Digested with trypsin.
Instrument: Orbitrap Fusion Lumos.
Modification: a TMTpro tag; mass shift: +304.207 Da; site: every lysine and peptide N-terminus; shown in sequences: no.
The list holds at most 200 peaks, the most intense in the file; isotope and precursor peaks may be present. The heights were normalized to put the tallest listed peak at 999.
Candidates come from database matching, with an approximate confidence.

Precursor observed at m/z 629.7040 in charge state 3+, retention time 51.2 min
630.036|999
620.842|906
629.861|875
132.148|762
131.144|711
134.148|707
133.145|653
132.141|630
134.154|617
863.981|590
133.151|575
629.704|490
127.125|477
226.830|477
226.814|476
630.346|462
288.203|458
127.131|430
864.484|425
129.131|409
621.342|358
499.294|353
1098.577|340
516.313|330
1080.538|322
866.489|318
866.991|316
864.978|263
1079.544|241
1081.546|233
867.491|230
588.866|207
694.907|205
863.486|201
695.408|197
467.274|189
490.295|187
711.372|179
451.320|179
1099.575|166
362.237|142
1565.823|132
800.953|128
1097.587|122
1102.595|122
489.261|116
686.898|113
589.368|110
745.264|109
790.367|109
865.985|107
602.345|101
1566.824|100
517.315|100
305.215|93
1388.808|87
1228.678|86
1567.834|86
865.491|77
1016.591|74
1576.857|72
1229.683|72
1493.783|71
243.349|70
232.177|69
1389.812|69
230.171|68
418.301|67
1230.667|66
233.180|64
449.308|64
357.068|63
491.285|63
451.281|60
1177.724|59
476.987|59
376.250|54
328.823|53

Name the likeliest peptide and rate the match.
GHPDLKDVEIR, 95%

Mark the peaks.
630.036 → parent+++ isotope
132.148 → tag reporter
131.144 → tag reporter
134.148 → tag reporter
133.145 → tag reporter
132.141 → tag reporter
134.154 → tag reporter
133.151 → tag reporter
629.704 → parent+++
127.125 → tag reporter
288.203 → y(2)
127.131 → tag reporter
129.131 → tag reporter
499.294 → b(2)
516.313 → y(4)
588.866 → y(7)++
694.907 → y(9)++
695.408 → y(9)++ isotope
711.372 → b(4)
362.237 → b(1)
589.368 → y(7)++ isotope
517.315 → y(4) isotope
305.215 → intact tag
1388.808 → y(9)
1389.812 → y(9) isotope

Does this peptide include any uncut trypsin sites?
1 missed: after K6.

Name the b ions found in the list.
b1, b2 and b4.

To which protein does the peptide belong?
2-succinyl-5-enolpyruvyl-6-hydroxy-3-cyclohexene-1-carboxylate synthase (menD, Q6MHQ6), residues 236 to 246.

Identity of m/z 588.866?
The peak at m/z 588.866 belongs to y(7)++, i.e. the last 7 residues (LKDVEIR), charge 2+.